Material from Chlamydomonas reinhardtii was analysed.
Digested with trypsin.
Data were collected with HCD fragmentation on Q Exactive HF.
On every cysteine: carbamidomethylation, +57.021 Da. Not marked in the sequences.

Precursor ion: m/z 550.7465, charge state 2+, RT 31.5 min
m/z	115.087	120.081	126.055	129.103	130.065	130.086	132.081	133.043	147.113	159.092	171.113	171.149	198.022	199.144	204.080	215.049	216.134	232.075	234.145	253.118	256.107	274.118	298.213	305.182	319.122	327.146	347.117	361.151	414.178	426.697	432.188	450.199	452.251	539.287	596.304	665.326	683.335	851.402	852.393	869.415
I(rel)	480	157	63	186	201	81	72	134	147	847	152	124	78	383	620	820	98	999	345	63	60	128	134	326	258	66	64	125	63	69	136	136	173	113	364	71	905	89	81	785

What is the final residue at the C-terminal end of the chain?
Lysine, written K.

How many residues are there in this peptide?
Its length is 10 residues.

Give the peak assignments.
232.075: b2 | 683.335: y7 | 159.092: imm(W) | 869.415: y8 | 204.080: a2 | 596.304: y6 | 234.145: y2 | 305.182: y3 | 319.122: internal CW-CO | 129.103: y1-H2O | 452.251: y4 | 120.081: imm(F) | 147.113: y1 | 133.043: imm(C(cam)) | 274.118: internal WS | 539.287: y5 | 216.134: y2-H2O | 851.402: y8-H2O | 852.393: y8-NH3 | 130.086: y1-NH3 | 665.326: y7-H2O | 426.697: y8-NH3^2 | 347.117: internal CW | 256.107: internal WS-H2O

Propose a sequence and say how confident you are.
ACWSGSFASK [99%]

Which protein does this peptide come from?
Mastigoneme-like protein (Q8LRM7), residues 1622 to 1631 (not unique: other genes encoding it, 1).

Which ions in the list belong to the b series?
b2.

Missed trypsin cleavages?
Missed cleavages: none.